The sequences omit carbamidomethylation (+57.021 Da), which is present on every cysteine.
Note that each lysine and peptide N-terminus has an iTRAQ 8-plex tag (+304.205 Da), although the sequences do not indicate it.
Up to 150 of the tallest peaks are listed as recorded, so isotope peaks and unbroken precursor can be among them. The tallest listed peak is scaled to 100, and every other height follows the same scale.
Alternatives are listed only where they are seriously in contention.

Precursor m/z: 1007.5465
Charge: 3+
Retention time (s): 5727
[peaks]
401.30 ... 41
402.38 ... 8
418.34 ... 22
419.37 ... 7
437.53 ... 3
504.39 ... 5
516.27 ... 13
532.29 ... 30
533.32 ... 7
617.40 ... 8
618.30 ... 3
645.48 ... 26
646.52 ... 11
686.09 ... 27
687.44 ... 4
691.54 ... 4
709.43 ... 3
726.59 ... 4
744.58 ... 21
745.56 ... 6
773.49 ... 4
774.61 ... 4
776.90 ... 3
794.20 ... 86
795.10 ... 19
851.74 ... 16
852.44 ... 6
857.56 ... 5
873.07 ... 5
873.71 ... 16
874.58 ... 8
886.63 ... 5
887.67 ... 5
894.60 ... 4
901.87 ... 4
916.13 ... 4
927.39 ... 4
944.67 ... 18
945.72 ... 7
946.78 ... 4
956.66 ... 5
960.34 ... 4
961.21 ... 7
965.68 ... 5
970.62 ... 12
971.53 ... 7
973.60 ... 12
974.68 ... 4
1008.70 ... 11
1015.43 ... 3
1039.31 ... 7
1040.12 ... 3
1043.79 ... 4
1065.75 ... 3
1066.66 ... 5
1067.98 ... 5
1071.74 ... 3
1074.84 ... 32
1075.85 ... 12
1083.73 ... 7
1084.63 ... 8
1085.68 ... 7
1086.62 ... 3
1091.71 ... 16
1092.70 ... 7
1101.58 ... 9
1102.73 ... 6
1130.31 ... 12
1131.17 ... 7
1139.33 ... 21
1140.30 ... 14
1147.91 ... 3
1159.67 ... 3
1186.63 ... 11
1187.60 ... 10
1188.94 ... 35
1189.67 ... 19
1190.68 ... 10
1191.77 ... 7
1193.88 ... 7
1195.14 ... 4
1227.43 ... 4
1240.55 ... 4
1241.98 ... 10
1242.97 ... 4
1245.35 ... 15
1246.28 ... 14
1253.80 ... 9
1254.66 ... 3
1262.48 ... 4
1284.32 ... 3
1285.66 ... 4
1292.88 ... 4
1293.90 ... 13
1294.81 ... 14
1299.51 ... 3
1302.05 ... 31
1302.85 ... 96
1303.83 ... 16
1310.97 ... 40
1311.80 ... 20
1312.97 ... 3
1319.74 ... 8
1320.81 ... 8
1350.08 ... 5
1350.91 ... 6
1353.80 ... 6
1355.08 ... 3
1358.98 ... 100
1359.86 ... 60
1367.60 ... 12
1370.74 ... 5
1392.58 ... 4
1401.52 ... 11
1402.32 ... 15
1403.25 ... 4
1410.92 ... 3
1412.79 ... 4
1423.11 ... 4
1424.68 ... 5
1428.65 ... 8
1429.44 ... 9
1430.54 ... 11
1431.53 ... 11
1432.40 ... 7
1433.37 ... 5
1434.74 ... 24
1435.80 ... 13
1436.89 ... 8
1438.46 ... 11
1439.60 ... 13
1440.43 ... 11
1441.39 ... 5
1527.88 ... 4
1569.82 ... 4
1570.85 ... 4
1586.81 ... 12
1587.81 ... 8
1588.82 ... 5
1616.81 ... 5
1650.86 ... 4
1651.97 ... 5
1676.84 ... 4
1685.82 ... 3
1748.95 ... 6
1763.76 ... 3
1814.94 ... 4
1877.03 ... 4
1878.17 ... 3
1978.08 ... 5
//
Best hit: LNLVEAFVEDSELRQSLQEDLLR (confidence 99%)
PTMs: only the fixed ones | Theoretical neutral mass: 3019.6133 Da | Precursor error: +1.5 ppm | Backbone bonds with an ion: 17 of 22 | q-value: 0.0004 | Neutral mass: 3019.618 Da | Residues the ladder does not order: L3-V4, S11-E12, L13-R14, Q18-E19, L22-R23
Assignments:
401.30,y3 +LLR
516.27,y4 +D
773.49,y6 +QE
886.63,y7 +L
973.60,y8 +S
1101.58,y9 +Q
1370.74,y11 +LR
686.09,y11^2
1586.81,y13 +SE
794.20,y13^2
851.74,y14^2 +D
916.13,y15^2 +E
965.68,y16^2 +V
1074.84,y18^2 +AF
1139.33,y19^2 +E
1245.35,y21^2 +LV
418.34,b1 +L
532.29,b2 +N
744.58,b4 +LV
944.67,b6 +EA
1091.71,b7 +F
1319.74,b9 +VE
1434.74,b10 +D
1650.86,b12 +SE
1310.97,b20^2
1367.60,b21^2 +L
1084.63,y9-NH3
1130.31,y19-H2O^2
504.39,a2
645.48,b3 or y5
873.71,b13-H2O^2 or b5
1188.94,b18^2 or y20^2
1302.05,y22^2 or b20-H2O^2
402.38,y3 M+1
419.37,b1 M+1
533.32,b2 M+1
745.56,b4 M+1
945.72,b6 M+1
974.68,y8 M+1
1092.70,b7 M+1
1102.73,y9 M+1
1435.80,b10 M+1
1587.81,y13 M+1
1651.97,b12 M+1

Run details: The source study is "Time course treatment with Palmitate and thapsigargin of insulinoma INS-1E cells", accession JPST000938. The sample was prepared from Rattus rattus. The sample was digested using trypsin. MS2 spectra: CID, acquired on LTQ Orbitrap Velos. The fragment scans are low resolution (about ±0.5 m/z).